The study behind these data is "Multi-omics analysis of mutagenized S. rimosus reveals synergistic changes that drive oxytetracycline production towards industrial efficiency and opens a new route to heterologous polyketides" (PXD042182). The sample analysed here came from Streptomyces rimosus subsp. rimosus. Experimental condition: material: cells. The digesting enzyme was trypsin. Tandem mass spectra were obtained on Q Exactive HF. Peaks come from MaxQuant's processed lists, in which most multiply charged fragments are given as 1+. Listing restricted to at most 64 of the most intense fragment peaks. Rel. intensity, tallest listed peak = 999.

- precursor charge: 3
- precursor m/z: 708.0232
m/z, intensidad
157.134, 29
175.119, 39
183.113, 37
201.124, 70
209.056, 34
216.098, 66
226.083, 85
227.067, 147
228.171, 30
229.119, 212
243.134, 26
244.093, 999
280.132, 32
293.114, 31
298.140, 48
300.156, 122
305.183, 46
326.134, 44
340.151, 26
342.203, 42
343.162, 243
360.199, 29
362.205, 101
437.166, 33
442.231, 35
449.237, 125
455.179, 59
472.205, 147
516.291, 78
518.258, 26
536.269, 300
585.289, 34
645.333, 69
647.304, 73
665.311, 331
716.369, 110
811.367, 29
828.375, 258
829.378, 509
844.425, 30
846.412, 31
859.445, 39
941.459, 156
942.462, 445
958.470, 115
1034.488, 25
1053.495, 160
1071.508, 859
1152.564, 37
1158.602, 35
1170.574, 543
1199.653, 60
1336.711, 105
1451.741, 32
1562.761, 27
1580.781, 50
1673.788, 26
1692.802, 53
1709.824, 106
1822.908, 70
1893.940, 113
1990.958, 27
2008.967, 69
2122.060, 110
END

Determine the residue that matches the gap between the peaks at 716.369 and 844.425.
They sit 128.056 apart, and that matches glutamine (Q) (residue mass 128.059).

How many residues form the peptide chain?
19 residues long.

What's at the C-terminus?
That is arginine (R).

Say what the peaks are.
175.119 [y1] | 360.199 [y3] | 516.291 [y5] | 645.333 [y6] | 716.369 [y7] | 844.425 [y8] | 958.470 [y9] | 1199.653 [y11] | 1336.711 [y12] | 1451.741 [y13] | 1580.781 [y14] | 1709.824 [y15] | 1822.908 [y16] | 1893.940 [y17] | 2008.967 [y18] | 229.119 [b2] | 300.156 [b3] | 1562.761 [y14-H2O] | 1692.802 [y15-NH3] | 846.412 [y15-H2O 2+] | 1990.958 [y18-H2O] | 1034.488 [b9-NH3] | 201.124 [a2] | 2122.060 [precursor] | 343.162 [int(EGVG)]

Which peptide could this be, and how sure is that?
{"LDALEEDHKINQAEGVGQR": 0.99}

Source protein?
Ski2-like helicase (SRIMR7_33485, A0ABY3ZA98), residues 844 to 862.

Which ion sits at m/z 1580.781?
m/z 1580.781 is identified as y14, representing the last 14 residues (EDHKINQAEGVGQR), charge 1+.

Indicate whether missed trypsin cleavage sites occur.
n = 1; after K9.

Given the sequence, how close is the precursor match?
Calc. m/z 708.0223, error +1.3 ppm.